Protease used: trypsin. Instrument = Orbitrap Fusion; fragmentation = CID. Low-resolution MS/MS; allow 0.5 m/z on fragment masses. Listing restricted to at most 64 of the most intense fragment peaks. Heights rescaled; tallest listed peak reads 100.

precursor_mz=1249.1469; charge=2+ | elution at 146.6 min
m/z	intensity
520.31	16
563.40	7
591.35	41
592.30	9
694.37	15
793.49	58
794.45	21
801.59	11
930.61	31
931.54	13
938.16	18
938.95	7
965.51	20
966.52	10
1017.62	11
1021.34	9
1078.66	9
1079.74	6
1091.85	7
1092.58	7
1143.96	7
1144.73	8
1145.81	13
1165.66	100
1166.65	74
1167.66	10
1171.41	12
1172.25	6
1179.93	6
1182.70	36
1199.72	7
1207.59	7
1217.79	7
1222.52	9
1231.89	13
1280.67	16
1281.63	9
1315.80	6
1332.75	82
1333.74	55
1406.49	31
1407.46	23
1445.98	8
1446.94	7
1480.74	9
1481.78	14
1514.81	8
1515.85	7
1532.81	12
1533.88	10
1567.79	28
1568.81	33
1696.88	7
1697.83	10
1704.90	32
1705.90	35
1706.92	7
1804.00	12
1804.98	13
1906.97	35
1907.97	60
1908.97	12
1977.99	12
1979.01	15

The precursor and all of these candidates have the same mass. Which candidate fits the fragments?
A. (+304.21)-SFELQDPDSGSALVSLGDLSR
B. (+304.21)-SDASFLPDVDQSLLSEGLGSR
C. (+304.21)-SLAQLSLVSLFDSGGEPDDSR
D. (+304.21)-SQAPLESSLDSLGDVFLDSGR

It's D: (+304.21)-SQAPLESSLDSLGDVFLDSGR. Ion types: b and y; matched: 1 for A, 1 for B, 4 for C and 21 for D.

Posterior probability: 99%
Marked peaks: y11 (1165.66), b10 (1332.75), y11 M+1 (1166.65), y7 (793.49), b10 M+1 (1333.74), b3 (591.35), y18 (1906.97), b14 M+1 (1705.90), y15 M+1 (1568.81), b14 (1704.90), b6 (930.61), y15 (1567.79), y7 M+1 (794.45), y9 (965.51), y12 (1280.67), b2 (520.31), y19 M+1 (1979.01), y6 (694.37), b6 M+1 (931.54), b15 M+1 (1804.98), b15 (1804.00), y19 (1977.99), b12 (1532.81), b5 (801.59), b7 (1017.62), y9 M+1 (966.52), b12 M+1 (1533.88), y12 M+1 (1281.63), y10 (1078.66), b3 M+1 (592.30), y14 (1480.74), b12-H2O (1514.81), y16 (1696.88), b9 (1217.79), b9-H2O (1199.72), a3 (563.40), y10 M+1 (1079.74), b10-NH3 (1315.80)